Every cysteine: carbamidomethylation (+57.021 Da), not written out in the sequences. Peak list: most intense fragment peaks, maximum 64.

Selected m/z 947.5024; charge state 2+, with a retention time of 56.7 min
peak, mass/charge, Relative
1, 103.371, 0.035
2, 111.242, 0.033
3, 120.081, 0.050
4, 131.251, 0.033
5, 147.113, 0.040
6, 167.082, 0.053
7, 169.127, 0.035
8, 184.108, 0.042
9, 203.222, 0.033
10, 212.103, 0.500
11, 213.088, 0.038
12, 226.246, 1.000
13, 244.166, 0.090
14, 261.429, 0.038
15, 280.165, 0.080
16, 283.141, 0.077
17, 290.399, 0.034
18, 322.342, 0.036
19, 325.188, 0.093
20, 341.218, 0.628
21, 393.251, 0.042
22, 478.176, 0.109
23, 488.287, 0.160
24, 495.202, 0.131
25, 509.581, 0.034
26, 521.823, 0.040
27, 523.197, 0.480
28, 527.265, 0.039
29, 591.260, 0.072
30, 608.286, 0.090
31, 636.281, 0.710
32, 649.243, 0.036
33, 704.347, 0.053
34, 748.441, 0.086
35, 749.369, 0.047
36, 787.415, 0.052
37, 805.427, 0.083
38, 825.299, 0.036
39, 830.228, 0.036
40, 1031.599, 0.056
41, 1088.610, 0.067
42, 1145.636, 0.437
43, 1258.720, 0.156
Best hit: CPAPN[Ammonia-loss]LLGGPSVFIFPPK
Confidence: 70%
Next best: none in contention
Peak assignments: Imm-F at 120.081; y1 at 147.113; internal GGP at 212.103; y2 at 244.166; internal LGGP at 325.188; y3 at 341.218; y4 at 488.287; a5 at 495.202; b5 at 523.197; a6 at 608.286; b6 at 636.281; y6 at 748.441; b7 at 749.369; y9 at 1031.599; y10 at 1088.610; y11 at 1145.636; y12 at 1258.720

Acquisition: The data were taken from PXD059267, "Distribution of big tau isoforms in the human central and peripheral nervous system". The sample is from Homo sapiens. Peptides were produced with trypsin as the protease. Mass spectrometer: Orbitrap Exploris 480. Fragmentation method: HCD.